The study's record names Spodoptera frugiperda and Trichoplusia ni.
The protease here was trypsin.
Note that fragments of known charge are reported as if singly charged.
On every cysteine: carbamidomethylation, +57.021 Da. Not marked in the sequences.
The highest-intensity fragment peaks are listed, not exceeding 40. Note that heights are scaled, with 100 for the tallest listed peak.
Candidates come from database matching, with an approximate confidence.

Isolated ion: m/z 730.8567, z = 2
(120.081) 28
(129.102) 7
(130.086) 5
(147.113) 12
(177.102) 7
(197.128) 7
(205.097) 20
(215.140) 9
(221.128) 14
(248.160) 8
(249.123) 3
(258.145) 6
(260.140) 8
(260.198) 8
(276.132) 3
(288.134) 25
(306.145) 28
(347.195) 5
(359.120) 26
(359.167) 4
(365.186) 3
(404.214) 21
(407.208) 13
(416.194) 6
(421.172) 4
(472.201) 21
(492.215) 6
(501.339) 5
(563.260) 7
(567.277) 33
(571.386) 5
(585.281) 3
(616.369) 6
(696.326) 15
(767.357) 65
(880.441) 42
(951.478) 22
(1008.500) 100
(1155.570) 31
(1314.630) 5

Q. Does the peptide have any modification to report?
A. None.

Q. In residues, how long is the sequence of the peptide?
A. Its length is 14 residues.

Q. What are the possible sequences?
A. FGTFGAIAEYGAEK - 0.99

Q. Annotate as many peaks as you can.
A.
120.081: imm(F)
129.102: y1-H2O
130.086: y1-NH3
147.113: y1
177.102: a2
205.097: b2
221.128: int. TF-CO
249.123: int. TF
258.145: y2-H2O
276.132: int. FGA
288.134: b3-H2O
306.145: b3
347.195: y3
404.214: y4
421.172: int. AEYG
563.260: b6-H2O
567.277: y5
696.326: y6
767.357: y7
880.441: y8
951.478: y9
1008.500: y10
1155.570: y11